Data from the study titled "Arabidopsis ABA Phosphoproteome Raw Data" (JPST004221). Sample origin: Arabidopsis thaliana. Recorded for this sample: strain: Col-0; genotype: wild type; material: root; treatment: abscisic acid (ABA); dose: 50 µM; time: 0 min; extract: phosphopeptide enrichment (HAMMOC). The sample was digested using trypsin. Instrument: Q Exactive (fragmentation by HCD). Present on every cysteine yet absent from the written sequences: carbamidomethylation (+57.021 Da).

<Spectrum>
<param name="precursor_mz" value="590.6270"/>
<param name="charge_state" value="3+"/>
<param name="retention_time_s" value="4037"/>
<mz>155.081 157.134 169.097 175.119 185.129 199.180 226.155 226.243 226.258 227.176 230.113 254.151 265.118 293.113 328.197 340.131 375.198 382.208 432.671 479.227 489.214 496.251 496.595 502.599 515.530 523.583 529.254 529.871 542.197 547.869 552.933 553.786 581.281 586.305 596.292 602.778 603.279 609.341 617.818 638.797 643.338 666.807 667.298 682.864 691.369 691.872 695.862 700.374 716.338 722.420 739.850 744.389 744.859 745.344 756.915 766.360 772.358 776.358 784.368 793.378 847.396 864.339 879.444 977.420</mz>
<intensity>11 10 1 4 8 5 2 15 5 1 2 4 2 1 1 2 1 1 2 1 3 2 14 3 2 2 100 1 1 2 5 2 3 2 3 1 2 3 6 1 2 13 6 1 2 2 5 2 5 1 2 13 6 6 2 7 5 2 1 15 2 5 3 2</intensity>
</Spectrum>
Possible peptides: {"IAPGVGANLLGQHS[Phospho]AER": "99%"}
Chemical formula: C72H121N24O26P
Monoisotopic mass: 1768.8621 Da
Precursor mass error: -1.7 ppm
Matched intensity: 67%
Backbone bonds with an ion: 12 of 16
Neutral mass: 1768.859 Da
Assignments:
157.134  a2
175.119  y1
185.129  b2
254.151  PGV internal
340.131  y5 2+
375.198  y3
382.208  PGVGA internal
432.671  y7 2+
489.214  y8 2+
496.251  PGVGAN internal
529.254  y15 3+
542.197  y4
552.933  y16 3+
553.786  y10-H3PO4 2+
581.281  y5-H3PO4
602.778  y10 2+
603.279  y10 2+ iso1
617.818  y12-H3PO4 2+
666.807  y12 2+
695.862  y14-H3PO4 2+
716.338  y13 2+
744.389  y15-H3PO4 2+
744.859  y14 2+
766.360  y7-H3PO4
784.368  y15-H2O 2+
793.378  y15 2+
864.339  y7
879.444  y8-H3PO4
977.420  y8